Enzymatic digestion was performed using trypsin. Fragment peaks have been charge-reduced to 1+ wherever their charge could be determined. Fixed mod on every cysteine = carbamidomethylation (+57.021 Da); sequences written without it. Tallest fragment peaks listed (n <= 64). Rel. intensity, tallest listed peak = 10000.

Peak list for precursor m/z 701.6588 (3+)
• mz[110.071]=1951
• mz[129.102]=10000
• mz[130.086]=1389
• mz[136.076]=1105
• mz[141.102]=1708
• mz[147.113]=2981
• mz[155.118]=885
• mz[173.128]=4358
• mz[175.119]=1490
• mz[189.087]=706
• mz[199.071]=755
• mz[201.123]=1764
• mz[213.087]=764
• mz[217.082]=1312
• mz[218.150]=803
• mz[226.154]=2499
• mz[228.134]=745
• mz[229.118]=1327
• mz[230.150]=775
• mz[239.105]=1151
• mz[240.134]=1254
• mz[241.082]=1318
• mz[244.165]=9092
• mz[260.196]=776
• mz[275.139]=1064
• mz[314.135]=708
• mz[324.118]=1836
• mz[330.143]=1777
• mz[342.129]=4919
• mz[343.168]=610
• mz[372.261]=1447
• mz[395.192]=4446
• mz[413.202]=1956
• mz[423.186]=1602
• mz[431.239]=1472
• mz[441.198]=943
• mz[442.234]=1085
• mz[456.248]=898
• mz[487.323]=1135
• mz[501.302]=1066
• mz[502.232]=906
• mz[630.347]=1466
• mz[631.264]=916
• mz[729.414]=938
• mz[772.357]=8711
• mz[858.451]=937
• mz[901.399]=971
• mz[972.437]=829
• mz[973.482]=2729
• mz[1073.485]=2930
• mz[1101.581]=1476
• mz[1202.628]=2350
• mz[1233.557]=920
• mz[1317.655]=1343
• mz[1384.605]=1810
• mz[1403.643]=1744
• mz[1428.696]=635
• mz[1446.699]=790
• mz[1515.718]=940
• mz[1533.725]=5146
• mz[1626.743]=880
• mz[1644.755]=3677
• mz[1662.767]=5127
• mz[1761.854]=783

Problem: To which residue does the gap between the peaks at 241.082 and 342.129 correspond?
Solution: Gap: 101.047 | Match: threonine (T) | Residue mass: 101.048

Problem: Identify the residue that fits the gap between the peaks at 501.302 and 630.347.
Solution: The two peaks differ by 129.045; this matches glutamate (E), residue mass 129.043.

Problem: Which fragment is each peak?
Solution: y1 +K 147.113 | y2 +P 244.165 | y3 +K 372.261 | y4 +E 501.302 | y5 +E 630.347 | y6 +V 729.414 | y7 +E 858.451 | y8 +D 973.482 | y9 +K 1101.581 | y10 +T 1202.628 | y11 +D 1317.655 | y12 +E 1446.699 | y13 +S 1533.725 | y14 +E 1662.767 | y15 +V 1761.854 | b2 +(pyro)-QE 241.082 | b3 +T 342.129 | b4 +V 441.198 | y1-18 129.102 | y1-17 130.086 | y2-18 226.154 | y12-18 1428.696 | y13-18 1515.718 | y14-18 1644.755 | b3-18 324.118 | b4-18 423.186 | a2 213.087 | a3 314.135 | a4 413.202 | int TV-28 173.128 | int ES-28 189.087 | int ES-18 199.071 | int TV 201.123 | int ES 217.082 | int VE 229.118 | int TK 230.150

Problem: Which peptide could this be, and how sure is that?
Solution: (pyro)-QETVESEDTKDEVEEKPK
Est. probability: 99%

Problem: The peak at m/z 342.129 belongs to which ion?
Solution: m/z 342.129 corresponds to b3, i.e. the first 3 residues (QET), charge 1+.

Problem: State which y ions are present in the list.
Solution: y1, y2, y3, y4, y5, y6, y7, y8, y9, y10, y11, y12, y13, y14 and y15.

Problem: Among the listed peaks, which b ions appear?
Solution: b2, b3 and b4.

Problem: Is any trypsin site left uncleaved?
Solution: Missed after K10; count 1.